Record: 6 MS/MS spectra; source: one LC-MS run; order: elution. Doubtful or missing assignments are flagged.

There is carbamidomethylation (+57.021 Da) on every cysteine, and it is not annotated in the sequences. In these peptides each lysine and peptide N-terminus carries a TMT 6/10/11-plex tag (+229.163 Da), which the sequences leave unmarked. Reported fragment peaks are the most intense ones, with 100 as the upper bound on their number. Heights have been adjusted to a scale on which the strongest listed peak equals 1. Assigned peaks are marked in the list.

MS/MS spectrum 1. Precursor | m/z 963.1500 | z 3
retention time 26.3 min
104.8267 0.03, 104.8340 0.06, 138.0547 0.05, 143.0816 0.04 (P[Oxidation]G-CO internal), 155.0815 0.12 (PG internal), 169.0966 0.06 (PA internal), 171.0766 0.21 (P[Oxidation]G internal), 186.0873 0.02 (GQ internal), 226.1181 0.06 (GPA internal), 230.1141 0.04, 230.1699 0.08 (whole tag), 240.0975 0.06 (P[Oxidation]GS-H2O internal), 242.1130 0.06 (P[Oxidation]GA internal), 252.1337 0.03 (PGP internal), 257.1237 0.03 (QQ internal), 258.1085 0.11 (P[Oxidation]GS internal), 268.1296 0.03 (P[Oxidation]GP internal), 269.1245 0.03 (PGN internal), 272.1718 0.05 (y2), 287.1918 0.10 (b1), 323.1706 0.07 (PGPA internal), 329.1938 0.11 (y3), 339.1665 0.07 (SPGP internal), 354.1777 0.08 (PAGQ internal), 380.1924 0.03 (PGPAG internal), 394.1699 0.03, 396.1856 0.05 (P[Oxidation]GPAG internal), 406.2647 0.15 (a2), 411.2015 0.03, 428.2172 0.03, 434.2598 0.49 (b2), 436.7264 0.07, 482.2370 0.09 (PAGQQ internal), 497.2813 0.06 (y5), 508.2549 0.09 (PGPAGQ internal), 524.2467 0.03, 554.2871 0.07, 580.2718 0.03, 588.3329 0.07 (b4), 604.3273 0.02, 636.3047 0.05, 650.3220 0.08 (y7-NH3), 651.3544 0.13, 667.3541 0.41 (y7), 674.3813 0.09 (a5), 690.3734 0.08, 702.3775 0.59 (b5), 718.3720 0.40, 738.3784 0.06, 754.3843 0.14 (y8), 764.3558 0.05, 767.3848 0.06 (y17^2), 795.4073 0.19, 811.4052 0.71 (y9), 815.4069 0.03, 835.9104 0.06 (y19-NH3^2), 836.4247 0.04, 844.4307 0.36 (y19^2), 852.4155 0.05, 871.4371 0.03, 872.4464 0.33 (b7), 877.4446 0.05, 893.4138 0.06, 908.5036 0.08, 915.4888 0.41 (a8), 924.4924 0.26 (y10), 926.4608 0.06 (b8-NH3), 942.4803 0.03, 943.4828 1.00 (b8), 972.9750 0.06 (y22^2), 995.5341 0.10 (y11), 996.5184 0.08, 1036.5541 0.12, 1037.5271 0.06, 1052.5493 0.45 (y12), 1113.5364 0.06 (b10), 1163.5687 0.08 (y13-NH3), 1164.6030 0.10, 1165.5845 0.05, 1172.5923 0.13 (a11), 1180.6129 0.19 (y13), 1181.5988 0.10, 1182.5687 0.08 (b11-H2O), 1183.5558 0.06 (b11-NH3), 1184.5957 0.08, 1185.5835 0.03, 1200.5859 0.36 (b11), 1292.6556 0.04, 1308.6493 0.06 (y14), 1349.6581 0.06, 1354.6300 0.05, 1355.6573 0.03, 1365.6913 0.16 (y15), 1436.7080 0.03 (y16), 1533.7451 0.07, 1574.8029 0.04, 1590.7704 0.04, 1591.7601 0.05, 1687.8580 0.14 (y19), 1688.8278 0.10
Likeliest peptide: GFPGNP[Oxidation]GAP[Oxidation]GSPGPAGQQGAIGSP[Oxidation]GPAGPR (confidence 45%) or GFP[Oxidation]GNPGAP[Oxidation]GSPGPAGQQGAIGSP[Oxidation]GPAGPR (confidence 25%) or none of these (confidence 30%)
Positional isomers that this scan does not fully resolve.

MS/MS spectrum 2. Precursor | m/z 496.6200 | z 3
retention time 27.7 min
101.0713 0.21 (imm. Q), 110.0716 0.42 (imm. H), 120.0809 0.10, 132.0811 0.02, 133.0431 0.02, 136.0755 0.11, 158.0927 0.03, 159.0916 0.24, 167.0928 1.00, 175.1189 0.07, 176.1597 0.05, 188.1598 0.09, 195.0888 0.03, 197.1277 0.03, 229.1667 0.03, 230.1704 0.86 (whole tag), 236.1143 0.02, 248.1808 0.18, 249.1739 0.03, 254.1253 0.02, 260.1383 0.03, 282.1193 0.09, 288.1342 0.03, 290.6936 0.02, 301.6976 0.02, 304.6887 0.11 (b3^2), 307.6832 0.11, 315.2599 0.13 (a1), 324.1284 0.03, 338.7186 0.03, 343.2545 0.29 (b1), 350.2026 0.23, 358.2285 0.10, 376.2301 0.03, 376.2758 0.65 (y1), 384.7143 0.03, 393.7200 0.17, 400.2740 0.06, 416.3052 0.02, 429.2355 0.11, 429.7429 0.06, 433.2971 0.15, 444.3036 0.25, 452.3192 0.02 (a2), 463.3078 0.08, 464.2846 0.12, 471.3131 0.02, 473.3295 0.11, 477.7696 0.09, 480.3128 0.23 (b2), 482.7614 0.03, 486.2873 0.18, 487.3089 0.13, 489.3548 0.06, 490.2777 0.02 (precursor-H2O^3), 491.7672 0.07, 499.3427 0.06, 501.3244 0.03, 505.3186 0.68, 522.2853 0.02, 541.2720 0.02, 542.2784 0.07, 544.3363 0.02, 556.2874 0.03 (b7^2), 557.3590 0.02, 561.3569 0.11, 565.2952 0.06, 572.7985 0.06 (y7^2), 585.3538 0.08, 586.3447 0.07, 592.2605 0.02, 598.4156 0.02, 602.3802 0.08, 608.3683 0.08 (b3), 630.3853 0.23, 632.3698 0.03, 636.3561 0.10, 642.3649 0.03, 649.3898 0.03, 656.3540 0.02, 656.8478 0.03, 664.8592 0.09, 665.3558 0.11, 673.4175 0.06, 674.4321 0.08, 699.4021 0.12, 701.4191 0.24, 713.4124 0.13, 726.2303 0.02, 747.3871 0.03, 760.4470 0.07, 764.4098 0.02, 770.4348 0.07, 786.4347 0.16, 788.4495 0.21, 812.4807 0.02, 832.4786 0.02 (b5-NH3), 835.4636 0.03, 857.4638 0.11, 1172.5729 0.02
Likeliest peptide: LHQLQM[Oxidation]DK via the M+1 peak (confidence 80%) or none of these (confidence 20%)

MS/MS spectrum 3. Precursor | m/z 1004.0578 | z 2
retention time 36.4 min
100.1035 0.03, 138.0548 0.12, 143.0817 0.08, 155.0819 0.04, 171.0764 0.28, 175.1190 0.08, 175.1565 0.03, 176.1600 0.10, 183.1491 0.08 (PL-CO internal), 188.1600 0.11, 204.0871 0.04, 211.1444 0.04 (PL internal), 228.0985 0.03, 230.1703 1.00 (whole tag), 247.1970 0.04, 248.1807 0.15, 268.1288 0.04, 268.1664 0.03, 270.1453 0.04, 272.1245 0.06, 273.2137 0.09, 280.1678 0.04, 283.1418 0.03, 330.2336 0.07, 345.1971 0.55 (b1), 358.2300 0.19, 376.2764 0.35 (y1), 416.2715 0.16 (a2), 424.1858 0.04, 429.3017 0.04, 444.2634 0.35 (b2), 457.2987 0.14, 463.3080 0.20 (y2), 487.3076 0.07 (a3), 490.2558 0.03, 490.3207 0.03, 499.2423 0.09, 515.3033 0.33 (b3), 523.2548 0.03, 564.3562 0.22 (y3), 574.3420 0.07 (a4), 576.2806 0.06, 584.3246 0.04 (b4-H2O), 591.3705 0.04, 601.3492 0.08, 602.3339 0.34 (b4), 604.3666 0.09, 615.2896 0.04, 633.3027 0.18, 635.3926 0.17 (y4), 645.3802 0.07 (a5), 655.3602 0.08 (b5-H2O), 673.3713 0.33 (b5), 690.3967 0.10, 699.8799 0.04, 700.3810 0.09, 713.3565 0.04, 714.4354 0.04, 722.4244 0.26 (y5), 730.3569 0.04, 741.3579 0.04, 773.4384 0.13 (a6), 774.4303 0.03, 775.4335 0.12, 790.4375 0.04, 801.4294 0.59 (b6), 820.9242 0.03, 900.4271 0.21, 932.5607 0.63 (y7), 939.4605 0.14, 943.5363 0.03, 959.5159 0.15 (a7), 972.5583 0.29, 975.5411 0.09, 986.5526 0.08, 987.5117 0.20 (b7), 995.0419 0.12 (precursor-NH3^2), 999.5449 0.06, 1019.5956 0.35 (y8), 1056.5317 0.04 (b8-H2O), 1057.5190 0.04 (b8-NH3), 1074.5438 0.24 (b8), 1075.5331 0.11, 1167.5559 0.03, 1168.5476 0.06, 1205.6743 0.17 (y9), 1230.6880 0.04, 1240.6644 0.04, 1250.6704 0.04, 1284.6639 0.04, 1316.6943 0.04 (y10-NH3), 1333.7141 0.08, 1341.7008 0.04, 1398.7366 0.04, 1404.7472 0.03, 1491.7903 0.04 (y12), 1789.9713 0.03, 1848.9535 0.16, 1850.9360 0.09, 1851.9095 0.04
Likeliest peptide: DVASAQWSPLSATSK via the M+1 peak (confidence 99%)
Elemental formula: C83[13C]8H146N20[15N]2O28
Calculated monoisotopic mass: 2005.0886 Da
Bond coverage: 13 of 14
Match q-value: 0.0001

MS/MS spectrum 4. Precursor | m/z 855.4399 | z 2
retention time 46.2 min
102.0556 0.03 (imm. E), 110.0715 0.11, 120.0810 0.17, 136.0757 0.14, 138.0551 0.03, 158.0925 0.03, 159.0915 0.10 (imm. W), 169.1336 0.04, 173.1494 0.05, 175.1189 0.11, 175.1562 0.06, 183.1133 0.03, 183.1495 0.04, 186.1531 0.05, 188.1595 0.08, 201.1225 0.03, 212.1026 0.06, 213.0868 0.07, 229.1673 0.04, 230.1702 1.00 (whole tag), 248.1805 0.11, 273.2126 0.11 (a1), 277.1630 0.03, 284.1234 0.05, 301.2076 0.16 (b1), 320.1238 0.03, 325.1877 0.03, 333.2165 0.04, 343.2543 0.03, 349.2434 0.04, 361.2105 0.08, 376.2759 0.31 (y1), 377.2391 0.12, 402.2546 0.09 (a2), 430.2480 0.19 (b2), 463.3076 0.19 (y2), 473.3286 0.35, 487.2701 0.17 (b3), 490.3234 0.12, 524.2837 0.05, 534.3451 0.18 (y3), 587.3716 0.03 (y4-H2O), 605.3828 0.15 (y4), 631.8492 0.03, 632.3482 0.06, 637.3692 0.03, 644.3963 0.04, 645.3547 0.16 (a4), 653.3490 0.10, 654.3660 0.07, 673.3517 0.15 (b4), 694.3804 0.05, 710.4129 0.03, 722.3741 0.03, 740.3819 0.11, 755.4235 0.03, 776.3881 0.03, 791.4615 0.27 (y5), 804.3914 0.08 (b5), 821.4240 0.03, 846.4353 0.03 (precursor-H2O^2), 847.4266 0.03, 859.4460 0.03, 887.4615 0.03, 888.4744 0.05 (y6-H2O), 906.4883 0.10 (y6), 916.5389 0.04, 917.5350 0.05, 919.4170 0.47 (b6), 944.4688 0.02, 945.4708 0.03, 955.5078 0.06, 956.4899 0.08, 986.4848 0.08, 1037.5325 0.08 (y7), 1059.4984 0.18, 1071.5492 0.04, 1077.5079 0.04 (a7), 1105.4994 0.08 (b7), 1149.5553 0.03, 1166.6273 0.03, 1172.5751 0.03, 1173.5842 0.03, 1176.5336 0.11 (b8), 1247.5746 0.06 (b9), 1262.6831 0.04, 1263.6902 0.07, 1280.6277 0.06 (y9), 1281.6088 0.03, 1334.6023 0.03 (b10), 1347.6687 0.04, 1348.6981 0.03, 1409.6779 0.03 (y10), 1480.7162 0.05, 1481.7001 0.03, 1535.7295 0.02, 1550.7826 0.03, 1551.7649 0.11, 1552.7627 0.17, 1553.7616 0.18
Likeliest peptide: AEGWMDWAASK (confidence 99%)
Elemental formula: C72[13C]8H118N16[15N]2O21S
Calculated monoisotopic mass: 1708.8649 Da
Bond coverage: 10 of 10
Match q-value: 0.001

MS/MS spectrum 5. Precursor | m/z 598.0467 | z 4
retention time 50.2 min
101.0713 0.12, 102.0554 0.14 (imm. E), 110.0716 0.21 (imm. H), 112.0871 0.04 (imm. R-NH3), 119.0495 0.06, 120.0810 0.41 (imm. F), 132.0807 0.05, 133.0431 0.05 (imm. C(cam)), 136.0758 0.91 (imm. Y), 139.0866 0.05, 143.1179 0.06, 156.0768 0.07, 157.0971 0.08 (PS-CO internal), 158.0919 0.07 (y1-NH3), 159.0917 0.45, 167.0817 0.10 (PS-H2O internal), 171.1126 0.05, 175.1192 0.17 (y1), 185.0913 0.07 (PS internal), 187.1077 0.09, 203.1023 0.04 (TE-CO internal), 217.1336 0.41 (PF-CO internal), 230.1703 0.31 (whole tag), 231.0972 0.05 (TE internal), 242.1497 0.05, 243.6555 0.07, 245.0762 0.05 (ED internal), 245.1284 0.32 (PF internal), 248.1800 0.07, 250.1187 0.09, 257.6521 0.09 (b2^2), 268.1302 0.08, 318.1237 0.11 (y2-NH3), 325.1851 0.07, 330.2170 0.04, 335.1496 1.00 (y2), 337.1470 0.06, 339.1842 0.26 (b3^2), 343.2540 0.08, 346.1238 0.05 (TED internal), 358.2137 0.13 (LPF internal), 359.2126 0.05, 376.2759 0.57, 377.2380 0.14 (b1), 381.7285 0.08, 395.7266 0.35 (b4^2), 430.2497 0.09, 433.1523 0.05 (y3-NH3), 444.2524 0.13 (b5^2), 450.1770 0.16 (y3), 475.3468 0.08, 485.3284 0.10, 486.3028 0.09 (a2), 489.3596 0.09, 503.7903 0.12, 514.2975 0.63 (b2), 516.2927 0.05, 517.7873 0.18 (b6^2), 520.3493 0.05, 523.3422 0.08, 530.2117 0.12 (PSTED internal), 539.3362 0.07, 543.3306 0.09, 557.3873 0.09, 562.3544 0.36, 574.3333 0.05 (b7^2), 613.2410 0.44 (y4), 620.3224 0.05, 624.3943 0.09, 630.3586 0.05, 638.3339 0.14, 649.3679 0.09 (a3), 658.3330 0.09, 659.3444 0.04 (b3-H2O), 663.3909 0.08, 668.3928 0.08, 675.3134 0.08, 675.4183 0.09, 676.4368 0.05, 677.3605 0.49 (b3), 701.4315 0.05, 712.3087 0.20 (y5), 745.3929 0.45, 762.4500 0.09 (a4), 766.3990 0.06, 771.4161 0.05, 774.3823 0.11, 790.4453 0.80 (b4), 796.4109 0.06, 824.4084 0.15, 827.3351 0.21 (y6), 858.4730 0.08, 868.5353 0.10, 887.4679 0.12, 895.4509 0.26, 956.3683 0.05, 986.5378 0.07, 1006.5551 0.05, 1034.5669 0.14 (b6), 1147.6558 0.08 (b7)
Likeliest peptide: FHYLPFLPSTEDVYDCR via the M+1 peak (confidence 99%)
Elemental formula: C108[13C]4H159N24[15N]O31S
Calculated monoisotopic mass: 2387.1459 Da
Bond coverage: 13 of 16
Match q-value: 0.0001

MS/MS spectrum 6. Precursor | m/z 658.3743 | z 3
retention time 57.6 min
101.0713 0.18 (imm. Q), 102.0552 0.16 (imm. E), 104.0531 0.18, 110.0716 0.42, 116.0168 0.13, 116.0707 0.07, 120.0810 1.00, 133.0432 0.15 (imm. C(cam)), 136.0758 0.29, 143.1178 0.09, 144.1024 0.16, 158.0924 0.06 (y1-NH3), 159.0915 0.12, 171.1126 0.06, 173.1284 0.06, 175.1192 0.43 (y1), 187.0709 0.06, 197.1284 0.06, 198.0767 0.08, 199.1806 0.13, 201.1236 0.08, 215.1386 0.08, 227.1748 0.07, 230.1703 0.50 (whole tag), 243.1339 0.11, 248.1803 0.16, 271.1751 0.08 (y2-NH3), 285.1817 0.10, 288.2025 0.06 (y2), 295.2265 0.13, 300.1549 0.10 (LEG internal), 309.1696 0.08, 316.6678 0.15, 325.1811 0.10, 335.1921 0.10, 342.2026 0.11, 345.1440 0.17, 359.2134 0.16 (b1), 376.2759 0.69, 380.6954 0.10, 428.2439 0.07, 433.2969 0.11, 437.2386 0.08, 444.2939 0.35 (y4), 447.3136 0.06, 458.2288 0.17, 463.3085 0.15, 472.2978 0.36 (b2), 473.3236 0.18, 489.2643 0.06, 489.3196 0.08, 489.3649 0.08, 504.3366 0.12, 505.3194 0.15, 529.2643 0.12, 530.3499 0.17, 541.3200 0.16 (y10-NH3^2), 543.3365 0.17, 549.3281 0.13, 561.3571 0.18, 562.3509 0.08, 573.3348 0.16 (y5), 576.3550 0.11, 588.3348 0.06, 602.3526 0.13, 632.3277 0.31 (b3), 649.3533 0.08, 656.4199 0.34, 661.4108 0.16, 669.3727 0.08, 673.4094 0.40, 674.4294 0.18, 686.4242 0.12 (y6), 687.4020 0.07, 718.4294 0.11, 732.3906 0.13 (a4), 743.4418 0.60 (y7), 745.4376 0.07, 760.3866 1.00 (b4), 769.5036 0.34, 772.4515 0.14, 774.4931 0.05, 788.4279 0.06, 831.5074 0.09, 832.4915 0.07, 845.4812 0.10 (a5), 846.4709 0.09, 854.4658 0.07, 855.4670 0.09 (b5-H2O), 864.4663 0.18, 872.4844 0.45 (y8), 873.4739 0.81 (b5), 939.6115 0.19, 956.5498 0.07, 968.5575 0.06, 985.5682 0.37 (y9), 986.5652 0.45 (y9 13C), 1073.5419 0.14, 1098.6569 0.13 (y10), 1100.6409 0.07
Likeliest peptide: ELCQLLLEGLEGVLR via the M+2 peak (confidence 90%)
Elemental formula: C84[13C]4H152N21[15N]O26S
Calculated monoisotopic mass: 1970.1073 Da
Bond coverage: 13 of 14
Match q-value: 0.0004

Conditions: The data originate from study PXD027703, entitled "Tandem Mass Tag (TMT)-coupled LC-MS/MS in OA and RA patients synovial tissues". Sample organism: Homo sapiens. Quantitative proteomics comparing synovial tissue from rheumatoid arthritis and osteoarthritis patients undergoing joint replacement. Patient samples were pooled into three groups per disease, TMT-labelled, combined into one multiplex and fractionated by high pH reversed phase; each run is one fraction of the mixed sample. Proteins were proteolysed with trypsin. Acquisition: HCD on Q Exactive.